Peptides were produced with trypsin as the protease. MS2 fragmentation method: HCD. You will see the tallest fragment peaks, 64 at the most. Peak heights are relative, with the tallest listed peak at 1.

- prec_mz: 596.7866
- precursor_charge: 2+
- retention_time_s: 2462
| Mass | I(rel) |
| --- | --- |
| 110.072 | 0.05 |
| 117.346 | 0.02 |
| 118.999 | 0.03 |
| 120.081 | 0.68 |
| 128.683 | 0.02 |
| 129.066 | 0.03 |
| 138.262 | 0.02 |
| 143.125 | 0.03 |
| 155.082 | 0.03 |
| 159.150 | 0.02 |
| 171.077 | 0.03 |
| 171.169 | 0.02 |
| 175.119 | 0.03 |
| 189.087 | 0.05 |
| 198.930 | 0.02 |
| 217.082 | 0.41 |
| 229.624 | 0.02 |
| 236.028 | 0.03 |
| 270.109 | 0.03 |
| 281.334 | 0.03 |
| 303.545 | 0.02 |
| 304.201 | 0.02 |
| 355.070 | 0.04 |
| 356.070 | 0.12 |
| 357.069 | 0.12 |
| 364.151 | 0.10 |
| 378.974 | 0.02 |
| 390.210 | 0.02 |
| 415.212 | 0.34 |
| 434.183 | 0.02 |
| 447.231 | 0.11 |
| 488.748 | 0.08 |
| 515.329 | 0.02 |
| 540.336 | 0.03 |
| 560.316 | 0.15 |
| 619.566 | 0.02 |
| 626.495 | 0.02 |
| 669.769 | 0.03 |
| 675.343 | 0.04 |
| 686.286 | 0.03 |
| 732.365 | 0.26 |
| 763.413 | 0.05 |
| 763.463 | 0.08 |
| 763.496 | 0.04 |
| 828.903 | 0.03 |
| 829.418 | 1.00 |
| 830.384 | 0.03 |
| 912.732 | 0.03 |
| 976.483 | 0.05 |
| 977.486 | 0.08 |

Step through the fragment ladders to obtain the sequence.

The precursor ion at m/z 596.7866 carries charge 2+, so its neutral mass is 1191.559 Da.

Reading from the C-terminal end, the y series starts at water plus a proton (19.018):
y1 175.119: +156.101 = R
y3 390.210: +215.091 = a gap that could be N + T, or Q + S
y4 447.231: +57.021 = G
y5 560.316: +113.085 = L/I
y6 675.343: +115.027 = D
y7 732.365: +57.022 = G
y8 829.418: +97.053 = P
y9 976.483: +147.065 = F
How far from the last y ion to MH+? 216.08 = a gap that could be D + T, or E + S

Here is the b series, read from the N-terminus and starting from a proton (1.007):
b2 217.082: +216.075 = a gap that could be D + T, or E + S
b3 364.151: +147.069 = F

Reading, N- to C-terminus: [216.075 Da]FPGDLG[215.091 Da]R (unresolved stretches are given as masses). Any L could be I.

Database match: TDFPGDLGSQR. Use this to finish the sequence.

The gap of 216.075 is TD, calculated 216.075.
The gap of 215.091 is SQ, calculated 215.091.
Total: 1191.552 Da calculated, 1191.559 Da from the precursor.

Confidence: 99%
Fragment matches: 829.418 (y8), 120.081 (immonium F), 217.082 (b2), 415.212 (y8++), 732.365 (y7), 560.316 (y5), 447.231 (y4), 364.151 (b3), 488.748 (y9++), 976.483 (y9), 189.087 (a2), 675.343 (y6), 155.082 (PG internal), 175.119 (y1), 270.109 (PGD internal), 390.210 (y3)